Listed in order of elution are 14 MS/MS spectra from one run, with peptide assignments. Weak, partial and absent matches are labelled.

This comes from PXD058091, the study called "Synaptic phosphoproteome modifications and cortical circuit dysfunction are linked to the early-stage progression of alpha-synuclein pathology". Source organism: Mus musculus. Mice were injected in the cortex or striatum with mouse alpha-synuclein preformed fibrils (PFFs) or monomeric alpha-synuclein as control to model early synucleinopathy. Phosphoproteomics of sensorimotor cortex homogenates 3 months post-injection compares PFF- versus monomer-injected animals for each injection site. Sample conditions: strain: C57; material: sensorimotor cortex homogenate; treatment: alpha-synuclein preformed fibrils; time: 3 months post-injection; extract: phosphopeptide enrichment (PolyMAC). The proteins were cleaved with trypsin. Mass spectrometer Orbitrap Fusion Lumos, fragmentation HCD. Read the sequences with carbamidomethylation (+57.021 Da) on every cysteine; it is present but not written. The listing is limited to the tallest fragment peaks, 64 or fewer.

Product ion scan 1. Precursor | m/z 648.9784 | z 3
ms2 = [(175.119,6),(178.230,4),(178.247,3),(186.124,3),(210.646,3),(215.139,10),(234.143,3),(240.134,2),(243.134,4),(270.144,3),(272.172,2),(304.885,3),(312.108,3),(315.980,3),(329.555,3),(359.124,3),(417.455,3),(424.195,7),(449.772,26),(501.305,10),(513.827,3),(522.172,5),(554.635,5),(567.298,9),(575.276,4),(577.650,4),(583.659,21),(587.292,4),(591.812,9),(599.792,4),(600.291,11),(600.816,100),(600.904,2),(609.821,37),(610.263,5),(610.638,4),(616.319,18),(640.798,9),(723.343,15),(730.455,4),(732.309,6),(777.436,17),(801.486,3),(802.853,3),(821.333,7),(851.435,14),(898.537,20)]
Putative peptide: ADS[Phospho]RES[Phospho]LKPATKPVASK (confidence 90%)
Chemical formula: C76H135N23O32P2 | Calculated mass: 1943.9119 Da | Intensity explained: 22% | Organism: Mus musculus | Observed mass: 1943.913 Da
Peaks accounted for: y_2 234.143; int. PAT 270.144; y_9^2 449.772; y_5 501.305; y_10^2 513.827; p-H3PO4^3 616.319; y_7 730.455; y_8 801.486; b_7-H3PO4 821.333; y_9 898.537

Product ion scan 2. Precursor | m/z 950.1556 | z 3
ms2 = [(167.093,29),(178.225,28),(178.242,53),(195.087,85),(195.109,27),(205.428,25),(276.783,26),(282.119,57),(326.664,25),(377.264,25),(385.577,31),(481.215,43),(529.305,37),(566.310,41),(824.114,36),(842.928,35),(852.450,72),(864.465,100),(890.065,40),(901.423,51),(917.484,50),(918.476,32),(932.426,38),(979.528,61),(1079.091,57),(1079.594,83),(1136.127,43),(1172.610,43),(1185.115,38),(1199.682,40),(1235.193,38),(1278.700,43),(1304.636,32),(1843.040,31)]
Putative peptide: GHSAQIAKPIRPGQHPAAS[Phospho]PTHPGTVR (confidence 90%)
Chemical formula: C120H195N42O37P | Calculated mass: 2847.4406 Da | Intensity explained: 49% | Organism: Mus musculus | Observed mass: 2847.445 Da
Peaks accounted for: a_2 167.093; b_2 195.087; b_3 282.119; b_5 481.215; y_5 529.305; y_8 864.465; p-H3PO4^3 917.484; y_19-H3PO4^2 979.528; y_21-H3PO4^2 1079.091; y_21-H3PO4^2 M+1 1079.594; y_12-H3PO4 1172.610; y_24-H3PO4^2 1235.193; y_25-H3PO4^2 1278.700

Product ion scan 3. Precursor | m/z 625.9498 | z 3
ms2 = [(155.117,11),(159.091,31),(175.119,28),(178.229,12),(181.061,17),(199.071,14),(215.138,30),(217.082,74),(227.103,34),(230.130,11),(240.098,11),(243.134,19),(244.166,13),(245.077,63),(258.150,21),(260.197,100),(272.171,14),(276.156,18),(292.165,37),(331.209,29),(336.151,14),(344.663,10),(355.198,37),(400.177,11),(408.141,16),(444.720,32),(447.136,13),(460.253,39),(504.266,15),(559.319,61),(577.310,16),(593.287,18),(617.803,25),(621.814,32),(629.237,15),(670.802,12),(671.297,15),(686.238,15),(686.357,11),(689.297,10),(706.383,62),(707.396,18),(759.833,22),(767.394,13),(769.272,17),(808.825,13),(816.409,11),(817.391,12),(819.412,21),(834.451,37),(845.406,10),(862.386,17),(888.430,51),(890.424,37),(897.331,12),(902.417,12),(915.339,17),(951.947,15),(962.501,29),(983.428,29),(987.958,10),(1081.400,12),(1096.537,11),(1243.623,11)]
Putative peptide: DEYKPEKSLS[Phospho]DEDLK (confidence 60%) or DEYKPEKS[Phospho]LSDEDLK (confidence 35%)
Localization is not certain.
Organism: Mus musculus | Observed mass: 1874.828 Da
Peaks accounted for for the first candidate: a_2 217.082; b_2 245.077; y_2 260.197; y_6-H3PO4^2 344.663; int. KPE 355.198; b_3 408.141; y_8-H3PO4^2 444.720; y_4 504.266; p-H3PO4^3 593.287; y_11-H3PO4^2 621.814; y_11^2 670.802; y_11^2 M+1 671.297; b_13-H3PO4^2 759.833; y_13-H3PO4^2 767.394; y_6-NH3 769.272; b_13^2 808.825; y_8-H3PO4 888.430; b_7 890.424

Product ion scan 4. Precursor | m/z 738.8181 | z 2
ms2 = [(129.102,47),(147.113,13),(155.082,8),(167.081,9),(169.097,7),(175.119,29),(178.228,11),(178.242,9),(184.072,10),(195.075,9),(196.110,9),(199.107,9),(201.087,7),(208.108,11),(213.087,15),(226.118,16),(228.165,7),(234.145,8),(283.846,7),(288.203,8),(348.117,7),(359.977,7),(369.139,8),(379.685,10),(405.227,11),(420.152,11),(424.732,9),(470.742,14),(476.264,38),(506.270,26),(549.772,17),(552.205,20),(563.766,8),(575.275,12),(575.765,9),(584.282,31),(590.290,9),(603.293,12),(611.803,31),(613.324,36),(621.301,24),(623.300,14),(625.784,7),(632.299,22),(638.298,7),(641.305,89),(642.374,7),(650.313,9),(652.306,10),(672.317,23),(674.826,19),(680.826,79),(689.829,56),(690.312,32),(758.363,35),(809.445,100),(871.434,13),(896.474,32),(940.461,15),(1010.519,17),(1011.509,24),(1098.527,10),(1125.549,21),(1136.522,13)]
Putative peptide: SS[Phospho]PDNSPVHGMLR (confidence 55%) or S[Phospho]SPDNSPVHGMLR (confidence 40%)
Localization is not certain.
Organism: Mus musculus | Observed mass: 1475.622 Da
Peaks accounted for for the first candidate: y_1 175.119; y_2 288.203; b_4-H3PO4 369.139; y_7^2 405.227; y_4 476.264; y_11-NH3^2 603.293; y_11^2 611.803; y_5 613.324; p-H3PO4^2 689.829; y_7 809.445; y_8 896.474; y_9 1010.519; y_10 1125.549

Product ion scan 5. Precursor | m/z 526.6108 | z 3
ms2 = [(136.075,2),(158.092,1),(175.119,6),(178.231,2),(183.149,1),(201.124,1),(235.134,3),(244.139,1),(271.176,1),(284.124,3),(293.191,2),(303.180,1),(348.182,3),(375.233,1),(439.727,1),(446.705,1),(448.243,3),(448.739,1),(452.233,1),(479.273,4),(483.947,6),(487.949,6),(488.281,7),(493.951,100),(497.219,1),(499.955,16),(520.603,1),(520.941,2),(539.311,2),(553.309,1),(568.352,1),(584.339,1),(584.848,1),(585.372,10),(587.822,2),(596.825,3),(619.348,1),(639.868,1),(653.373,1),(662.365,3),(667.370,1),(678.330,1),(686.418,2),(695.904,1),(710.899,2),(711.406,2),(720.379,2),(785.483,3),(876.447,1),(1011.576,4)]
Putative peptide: RSS[Phospho]RPEVTPISLR (confidence 85%) or RS[Phospho]SRPEVTPISLR (confidence 15%)
Localization is not certain.
Chemical formula: C63H113N22O23P | Calculated mass: 1576.8087 Da | Intensity explained: 70% | Organism: Mus musculus | Observed mass: 1576.811 Da
Peaks accounted for for the first candidate: y_1-NH3 158.092; y_1 175.119; int. VT 201.124; b_4-H3PO4^2 235.134; b_2 244.139; y_2-NH3 271.176; b_4^2 284.124; y_5^2 293.191; b_6-H3PO4^2 348.182; y_3 375.233; b_7^2 446.705; b_8-H3PO4^2 448.243; p-H3PO4^3 493.951; p-H2O^3 520.603; p-NH3^3 520.941; b_10-H3PO4^2 553.309; y_5-NH3 568.352; y_10^2 584.339; y_5 585.372; b_11-H3PO4^2 596.825; b_12-H3PO4^2 653.373; y_12-H3PO4^2 662.365; y_6 686.418; y_7 785.483; y_9 1011.576

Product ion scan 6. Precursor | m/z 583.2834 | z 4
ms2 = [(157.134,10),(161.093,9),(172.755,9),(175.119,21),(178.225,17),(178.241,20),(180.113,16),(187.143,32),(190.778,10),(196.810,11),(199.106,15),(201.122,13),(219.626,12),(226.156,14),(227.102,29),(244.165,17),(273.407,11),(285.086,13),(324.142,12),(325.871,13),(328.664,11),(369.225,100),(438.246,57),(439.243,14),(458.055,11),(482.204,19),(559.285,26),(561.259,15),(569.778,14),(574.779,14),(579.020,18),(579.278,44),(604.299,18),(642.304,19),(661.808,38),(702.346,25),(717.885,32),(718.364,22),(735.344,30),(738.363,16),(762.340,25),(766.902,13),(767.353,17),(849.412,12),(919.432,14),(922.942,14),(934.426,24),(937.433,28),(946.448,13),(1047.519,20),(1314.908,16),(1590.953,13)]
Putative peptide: KPEMFETAIKESTSSKS[Phospho]PPR (confidence 90%)
Chemical formula: C97H161N26O36PS | Calculated mass: 2329.1025 Da | Intensity explained: 33% | Organism: Mus musculus | Observed mass: 2329.104 Da
Peaks accounted for: y_1 175.119; y_4-H3PO4^2 219.626; b_2 226.156; y_3 369.225; y_4-H3PO4 438.246; p-NH3^4 579.020; y_11^2 642.304; b_13-NH3^2 738.363; b_6 762.340; y_15^2 849.412; y_16^2 922.942; b_8 934.426; b_9 1047.519

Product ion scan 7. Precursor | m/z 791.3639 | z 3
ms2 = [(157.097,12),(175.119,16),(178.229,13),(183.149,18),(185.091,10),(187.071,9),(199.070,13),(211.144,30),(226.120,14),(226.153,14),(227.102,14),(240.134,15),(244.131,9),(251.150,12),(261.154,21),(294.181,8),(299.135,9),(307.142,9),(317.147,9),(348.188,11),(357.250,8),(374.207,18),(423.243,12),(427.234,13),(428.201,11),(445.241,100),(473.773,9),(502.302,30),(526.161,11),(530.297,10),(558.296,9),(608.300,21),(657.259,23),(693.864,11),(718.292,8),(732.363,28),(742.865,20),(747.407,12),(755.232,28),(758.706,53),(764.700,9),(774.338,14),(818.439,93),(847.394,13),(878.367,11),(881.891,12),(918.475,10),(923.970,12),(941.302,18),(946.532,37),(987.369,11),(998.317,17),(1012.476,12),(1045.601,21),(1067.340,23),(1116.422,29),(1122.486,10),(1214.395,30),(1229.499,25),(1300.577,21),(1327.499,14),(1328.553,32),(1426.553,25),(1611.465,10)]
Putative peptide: RS[Phospho]SDGGDGEGSELVKPLYPSNK (confidence 60%) or RSS[Phospho]DGGDGEGSELVKPLYPSNK (confidence 35%)
Localization is not certain.
Organism: Mus musculus | Observed mass: 2371.070 Da
Peaks accounted for for the first candidate: int. PS-CO 157.097; int. PL-CO 183.149; int. PS 185.091; int. GE 187.071; int. PL 211.144; int. KP 226.153; y_2-NH3 244.131; y_2 261.154; int. PSN 299.135; y_3 348.188; int. PLY 374.207; y_4-H2O 427.234; y_4 445.241; y_8^2 473.773; int. KPLY 502.302; b_4 526.161; y_5 608.300; b_7-H3PO4 657.259; b_7 755.232; p-H3PO4^3 758.706; y_7 818.439; y_18^2 923.970; b_9 941.302; y_8 946.532; b_11-H3PO4 987.369; b_10 998.317; y_9 1045.601; b_11-H2O 1067.340; b_12-H3PO4 1116.422; b_12 1214.395; b_13-H3PO4 1229.499; b_13 1327.499; b_14-H3PO4 1328.553; b_14 1426.553

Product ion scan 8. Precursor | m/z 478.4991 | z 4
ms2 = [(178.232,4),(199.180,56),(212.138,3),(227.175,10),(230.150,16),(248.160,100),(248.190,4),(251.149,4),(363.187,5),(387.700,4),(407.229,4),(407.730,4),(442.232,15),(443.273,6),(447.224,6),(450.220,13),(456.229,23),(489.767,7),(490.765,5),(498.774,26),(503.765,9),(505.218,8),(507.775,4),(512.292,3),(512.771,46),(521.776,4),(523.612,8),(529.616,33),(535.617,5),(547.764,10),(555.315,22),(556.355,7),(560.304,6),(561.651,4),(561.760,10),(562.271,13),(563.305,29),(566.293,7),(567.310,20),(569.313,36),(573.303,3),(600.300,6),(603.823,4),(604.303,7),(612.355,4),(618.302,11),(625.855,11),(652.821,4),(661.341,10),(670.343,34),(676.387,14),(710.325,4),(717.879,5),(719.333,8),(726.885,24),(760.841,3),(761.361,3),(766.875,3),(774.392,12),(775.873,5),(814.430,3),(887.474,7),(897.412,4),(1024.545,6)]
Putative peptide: LLGTRKS[Phospho]FDHLISDTK (confidence 75%) or LLGT[Phospho]RKSFDHLISDTK (confidence 25%)
Localization is not certain.
Organism: Mus musculus | Observed mass: 1909.967 Da
Peaks accounted for for the first candidate: a_2 199.180; b_2 227.175; y_2-H2O 230.150; y_2 248.160; int. HL 251.149; y_3 363.187; y_7^2 407.229; b_8-H3PO4^2 443.273; y_4 450.220; y_8-NH3^2 456.229; y_14^3 562.271; y_5 563.305; b_10-H3PO4^2 569.313; b_10^2 618.302; b_11-H3PO4^2 625.855; y_6 676.387

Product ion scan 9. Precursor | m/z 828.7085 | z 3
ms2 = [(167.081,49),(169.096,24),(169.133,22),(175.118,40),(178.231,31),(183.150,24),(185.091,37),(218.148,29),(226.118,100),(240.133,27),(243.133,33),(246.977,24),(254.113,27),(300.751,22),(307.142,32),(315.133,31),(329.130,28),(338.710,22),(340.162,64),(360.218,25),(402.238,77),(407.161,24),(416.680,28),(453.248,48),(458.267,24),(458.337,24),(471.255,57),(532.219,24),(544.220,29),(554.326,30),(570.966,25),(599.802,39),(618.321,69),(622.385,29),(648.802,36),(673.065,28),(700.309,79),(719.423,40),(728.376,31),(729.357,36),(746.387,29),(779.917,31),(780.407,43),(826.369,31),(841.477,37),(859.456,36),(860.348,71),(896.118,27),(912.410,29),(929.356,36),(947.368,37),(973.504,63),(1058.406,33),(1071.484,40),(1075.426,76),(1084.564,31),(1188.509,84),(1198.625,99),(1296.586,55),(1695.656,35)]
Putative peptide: KENCPACSQLPQNIQFS[Phospho]PSAK (confidence 98%)
Chemical formula: C101H163N30O37PS2 | Calculated mass: 2483.0974 Da | Intensity explained: 59% | Organism: Mus musculus | Observed mass: 2483.104 Da
Peaks accounted for: int. PS-H2O 167.081; int. PA 169.096; int. PS 185.091; y_2 218.148; int. PQ 226.118; b_2-H2O 240.133; int. PQN 340.162; y_4 402.238; int. LPQN 453.248; y_5-H3PO4 471.255; b_4 532.219; int. PACSQ 544.220; y_6-H3PO4 618.321; y_11^2 648.802; b_6 700.309; y_7-H3PO4 746.387; y_8-H3PO4 859.456; b_7 860.348; b_8-H2O 929.356; b_8 947.368; y_9-H3PO4 973.504; b_9-NH3 1058.406; y_9 1071.484; b_9 1075.426; b_10 1188.509; y_11-H3PO4 1198.625; y_11 1296.586

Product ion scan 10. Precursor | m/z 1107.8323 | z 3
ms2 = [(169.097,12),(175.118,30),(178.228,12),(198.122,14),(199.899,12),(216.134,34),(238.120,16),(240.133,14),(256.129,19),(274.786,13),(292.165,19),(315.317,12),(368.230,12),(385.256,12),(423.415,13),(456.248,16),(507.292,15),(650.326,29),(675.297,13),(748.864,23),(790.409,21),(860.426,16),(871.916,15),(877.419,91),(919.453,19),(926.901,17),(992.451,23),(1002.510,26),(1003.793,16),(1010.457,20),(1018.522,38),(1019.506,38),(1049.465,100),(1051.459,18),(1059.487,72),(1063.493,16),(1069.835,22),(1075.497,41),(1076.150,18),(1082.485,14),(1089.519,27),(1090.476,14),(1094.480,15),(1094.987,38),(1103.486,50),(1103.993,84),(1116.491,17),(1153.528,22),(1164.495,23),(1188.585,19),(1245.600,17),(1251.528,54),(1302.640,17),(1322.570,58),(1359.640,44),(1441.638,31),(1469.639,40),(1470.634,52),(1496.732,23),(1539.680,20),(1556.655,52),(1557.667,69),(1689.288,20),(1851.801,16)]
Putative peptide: SKKYS[Phospho]DVEVPASVTGHSFASDGDSGTCSPLR (confidence 90%) or S[Phospho]KKYSDVEVPASVTGHSFASDGDSGTCSPLR (confidence 10%)
Localization is not certain.
Chemical formula: C136H214N39O54PS | Calculated mass: 3320.4657 Da | Intensity explained: 60% | Organism: Mus musculus | Observed mass: 3320.475 Da
Peaks accounted for for the first candidate: int. PA 169.097; y_1 175.118; b_2-H2O 198.122; b_2 216.134; int. PAS-H2O 238.120; int. PAS 256.129; int. KY 292.165; y_3-NH3 368.230; y_3 385.256; int. PASVT 456.248; b_4 507.292; b_7-H3PO4 790.409; y_8 877.419; b_8-H3PO4 919.453; y_9 992.451; y_20-H2O^2 1010.457; b_9-H3PO4 1018.522; y_10 1049.465; y_22-H2O^2 1094.480; y_22-NH3^2 1094.987; y_22^2 1103.486; y_22^2 M+1 1103.993; b_9 1116.491; y_11 1164.495; y_12 1251.528; y_13 1322.570; y_14 1469.639; y_14 M+1 1470.634; y_15 1556.655; y_15 M+1 1557.667; y_18 1851.801

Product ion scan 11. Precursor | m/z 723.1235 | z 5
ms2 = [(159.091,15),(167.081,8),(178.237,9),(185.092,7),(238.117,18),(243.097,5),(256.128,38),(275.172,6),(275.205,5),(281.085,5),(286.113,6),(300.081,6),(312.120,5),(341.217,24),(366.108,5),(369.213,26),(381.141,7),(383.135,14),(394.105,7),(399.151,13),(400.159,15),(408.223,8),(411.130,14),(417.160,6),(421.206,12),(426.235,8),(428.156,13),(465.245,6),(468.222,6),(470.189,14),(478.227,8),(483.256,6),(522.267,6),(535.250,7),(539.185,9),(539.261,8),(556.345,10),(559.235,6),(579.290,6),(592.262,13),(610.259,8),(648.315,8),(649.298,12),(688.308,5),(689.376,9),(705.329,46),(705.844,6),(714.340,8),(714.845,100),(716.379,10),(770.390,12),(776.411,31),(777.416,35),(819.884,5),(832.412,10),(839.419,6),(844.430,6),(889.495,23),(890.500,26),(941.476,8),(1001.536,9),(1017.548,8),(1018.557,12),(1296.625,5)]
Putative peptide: [Acetyl]-AESSAATQSPSVSSSSSGAEPSALGGGGGS[Phospho]PGACPALGAK (confidence 65%) or [Acetyl]-AESSAATQS[Phospho]PSVSSSSSGAEPSALGGGGGSPGACPALGAK (confidence 15%)
Localization is not certain.
Observed mass: 3610.581 Da
Peaks accounted for for the first candidate: b_2 243.097; y_3 275.172; b_3-H2O 312.120; b_4-H2O 399.151; b_4 417.160; b_5-H2O 470.189; y_6 556.345; b_6 559.235; y_16-H3PO4^2 648.315; y_16-H2O^2 688.308; y_7 716.379; y_8-NH3 770.390; y_20-H3PO4^2 832.412; y_9 844.430; y_10 941.476

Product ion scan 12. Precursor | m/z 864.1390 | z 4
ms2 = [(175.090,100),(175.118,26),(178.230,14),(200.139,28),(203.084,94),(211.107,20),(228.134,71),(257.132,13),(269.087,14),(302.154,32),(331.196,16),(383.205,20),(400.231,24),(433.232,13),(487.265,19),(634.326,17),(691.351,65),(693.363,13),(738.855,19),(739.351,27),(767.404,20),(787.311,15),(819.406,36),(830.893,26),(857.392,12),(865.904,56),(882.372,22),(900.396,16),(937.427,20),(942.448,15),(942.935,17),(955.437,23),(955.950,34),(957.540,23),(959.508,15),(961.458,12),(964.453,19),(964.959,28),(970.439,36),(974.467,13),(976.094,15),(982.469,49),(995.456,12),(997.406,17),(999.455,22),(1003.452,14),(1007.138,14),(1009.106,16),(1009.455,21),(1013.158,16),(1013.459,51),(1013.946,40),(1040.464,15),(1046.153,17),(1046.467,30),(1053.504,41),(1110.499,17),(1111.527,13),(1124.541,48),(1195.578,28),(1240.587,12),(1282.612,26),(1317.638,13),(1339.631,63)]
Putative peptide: AMVQVSDQTMHSIPTS[Phospho]PSHGSAAAYQGFSPQR (confidence 85%) or AMVQVSDQTMHSIPT[Phospho]SPSHGSAAAYQGFSPQR (confidence 10%)
Localization is not certain.
Chemical formula: C143H222N43O51PS2 | Calculated mass: 3452.5279 Da | Intensity explained: 55% | Organism: Mus musculus | Observed mass: 3452.527 Da
Peaks accounted for for the first candidate: a_2 175.090; y_1 175.118; int. VQ-CO 200.139; b_2 203.084; int. VQ 228.134; b_3 302.154; y_3-NH3 383.205; y_3 400.231; y_4 487.265; y_5 634.326; y_6 691.351; y_14^2 738.855; y_14^2 M+1 739.351; y_7 819.406; y_16^2 830.893; b_9-H2O 942.448; y_8-H2O 964.453; y_8 982.469; y_19^2 1013.459; y_9 1053.504; y_10 1124.541; y_11 1195.578; y_12 1282.612; y_13 1339.631

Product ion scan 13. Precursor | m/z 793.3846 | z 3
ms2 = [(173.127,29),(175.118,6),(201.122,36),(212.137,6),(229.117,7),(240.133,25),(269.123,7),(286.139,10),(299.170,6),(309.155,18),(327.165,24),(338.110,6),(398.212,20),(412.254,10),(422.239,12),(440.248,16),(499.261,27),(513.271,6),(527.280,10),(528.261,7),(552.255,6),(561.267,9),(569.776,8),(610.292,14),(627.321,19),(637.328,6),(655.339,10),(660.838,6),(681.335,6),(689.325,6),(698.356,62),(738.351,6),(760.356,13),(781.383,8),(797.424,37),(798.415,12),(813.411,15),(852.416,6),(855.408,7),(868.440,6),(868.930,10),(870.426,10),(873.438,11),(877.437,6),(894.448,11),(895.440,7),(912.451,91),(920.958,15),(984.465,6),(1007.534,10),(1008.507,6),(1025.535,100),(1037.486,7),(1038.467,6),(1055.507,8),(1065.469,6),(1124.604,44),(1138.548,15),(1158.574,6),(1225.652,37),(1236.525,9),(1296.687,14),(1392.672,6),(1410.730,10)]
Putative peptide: SLGS[Phospho]LSQGSANATVLDVAQTGGHK (confidence 65%) or S[Phospho]LGSLSQGSANATVLDVAQTGGHK (confidence 30%)
Localization is not certain.
Organism: Mus musculus | Observed mass: 2377.132 Da
Peaks accounted for for the first candidate: a_2 173.127; b_2 201.122; int. LD 229.117; b_3-H2O 240.133; int. DVA 286.139; int. VAQ 299.170; b_4-H3PO4 327.165; int. LGS[Phospho] 338.110; y_4 398.212; b_5-H3PO4 440.248; y_5 499.261; y_10^2 513.271; b_6-H3PO4 527.280; y_6-NH3 610.292; y_6 627.321; b_7-H3PO4 655.339; y_7-NH3 681.335; y_7 698.356; y_8 797.424; y_17^2 813.411; y_18-H2O^2 868.440; y_18-NH3^2 868.930; b_10-H3PO4 870.426; y_18^2 877.437; y_9-H2O 894.448; y_9 912.451; y_19^2 920.958; b_11-H3PO4 984.465; y_10-NH3 1008.507; y_10 1025.535; b_12-H3PO4 1055.507; y_11 1124.604; y_12 1225.652; b_13-H2O 1236.525; y_13 1296.687; y_14 1410.730

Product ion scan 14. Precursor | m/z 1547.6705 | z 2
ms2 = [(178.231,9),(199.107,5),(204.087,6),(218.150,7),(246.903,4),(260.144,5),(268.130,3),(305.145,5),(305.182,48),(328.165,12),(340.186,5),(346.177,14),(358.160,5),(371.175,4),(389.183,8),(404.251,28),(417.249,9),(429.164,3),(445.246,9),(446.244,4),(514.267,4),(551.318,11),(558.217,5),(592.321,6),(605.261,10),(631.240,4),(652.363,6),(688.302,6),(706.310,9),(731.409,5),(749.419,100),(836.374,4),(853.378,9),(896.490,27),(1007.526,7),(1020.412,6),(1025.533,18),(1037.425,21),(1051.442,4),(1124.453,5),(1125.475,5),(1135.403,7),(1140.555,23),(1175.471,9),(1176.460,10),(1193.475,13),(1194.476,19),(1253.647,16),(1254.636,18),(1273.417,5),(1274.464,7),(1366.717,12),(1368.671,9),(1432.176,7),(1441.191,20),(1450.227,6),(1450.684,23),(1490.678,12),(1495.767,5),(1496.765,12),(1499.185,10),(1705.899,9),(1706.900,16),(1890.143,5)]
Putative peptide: MKESETFS[Phospho]DSS[Phospho]PIEIIDEFPTFVSAK (confidence 85%) or MKESETFSDS[Phospho]S[Phospho]PIEIIDEFPTFVSAK (confidence 10%)
Localization is not certain.
Chemical formula: C131H202N28O52P2S | Calculated mass: 3093.3219 Da | Intensity explained: 64% | Organism: Mus musculus | Observed mass: 3093.326 Da
Peaks accounted for for the first candidate: int. PT 199.107; y_2 218.150; b_2 260.144; y_3 305.182; int. FPT-H2O 328.165; int. PIE 340.186; int. FPT 346.177; int. IDE 358.160; b_3-H2O 371.175; b_3 389.183; y_4 404.251; int. PTFV 445.246; y_5 551.318; b_5 605.261; y_6 652.363; b_6-H2O 688.302; b_6 706.310; y_7-H2O 731.409; y_7 749.419; b_7 853.378; y_8 896.490; y_9-H2O 1007.526; y_9 1025.533; b_9-H3PO4 1037.425; b_10-H3PO4 1124.453; b_9 1135.403; y_10 1140.555; y_11 1253.647; y_12 1366.717; y_13 1495.767; y_15 1705.899; y_15 M+1 1706.900